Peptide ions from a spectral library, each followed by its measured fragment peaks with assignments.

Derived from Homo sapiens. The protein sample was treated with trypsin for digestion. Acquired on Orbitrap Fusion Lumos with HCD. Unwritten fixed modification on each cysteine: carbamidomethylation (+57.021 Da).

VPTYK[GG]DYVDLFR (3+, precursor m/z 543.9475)
[550.298]=999 "y4"
[649.367]=309 "y5"
[435.271]=302 "y3"
[178.210]=234
[927.454]=227 "y7"
[477.241]=191
[765.883]=188 "y11^2"
[136.075]=175 "imm(Y)"
[322.186]=153 "y2"
[812.429]=140 "y6"
[175.118]=121 "y1"
[981.464]=117 "b7"
[427.706]=111
[882.390]=89
[169.133]=84 "a2"
[178.229]=78
[1169.595]=67 "y8"
[844.439]=65
[468.728]=64
[441.706]=64
[197.127]=62 "b2"
[658.351]=60
[818.404]=59 "b6"
[719.336]=59 "PTYK[GG]D internal"
[472.908]=58
[708.861]=55
[468.233]=54
[283.176]=54
[201.123]=53
[199.107]=51 "PT internal"
[360.173]=49
[585.305]=48 "y8^2"
[1170.583]=45
[237.123]=42
[305.160]=42 "y2-NH3"
[217.132]=41
[448.730]=40
[261.126]=39
[703.394]=38
[766.871]=38
[527.281]=37
[717.344]=36 "y10^2"
[573.336]=36
[1332.679]=35 "y9"
[171.113]=35 "PT-CO internal"
[159.091]=35
[723.388]=34
[507.256]=33 "TYK[GG] internal"
[235.145]=33
[953.478]=33 "a7"
[536.873]=32
[279.099]=32 "DY internal"
[605.306]=32
[504.269]=31
[298.177]=27 "b3"
How sure: 99%

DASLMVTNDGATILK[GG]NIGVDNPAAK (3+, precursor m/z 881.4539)
[771.402]=999 "y8"
[998.524]=554 "y10"
[256.092]=536 "b3-H2O"
[178.208]=517
[1240.669]=425 "y11"
[274.104]=415 "b3"
[369.177]=383 "b4-H2O"
[178.228]=373
[1354.747]=370
[1353.758]=360 "y12"
[1013.537]=336 "y19^2"
[387.188]=259 "b4"
[1568.893]=247 "y14+i"
[386.241]=223 "y4"
[615.309]=222 "y6"
[518.229]=220 "b5"
[1063.069]=215 "y20^2"
[884.483]=200 "y9"
[1128.590]=195 "y21^2"
[500.284]=186 "y5"
[1567.880]=164 "y14"
[187.071]=161 "b2"
[1012.562]=155
[1466.826]=154 "y13"
[714.378]=150 "y7"
[173.129]=134
[927.004]=119
[964.000]=117
[1136.122]=116
[341.183]=114
[1223.651]=114 "y11-NH3"
[1511.709]=108
[1014.806]=104
[848.896]=103
[1040.546]=100
[1104.854]=100
[1005.549]=99
[199.180]=98
[159.075]=98 "a2"
[1028.530]=98
[1224.680]=97
[1467.849]=96
[963.009]=95 "y18^2"
[655.315]=95
[734.414]=91
[218.148]=90 "y2"
[1978.927]=89
[201.122]=83 "y2-NH3"
[231.113]=76
[159.090]=75
How sure: 99%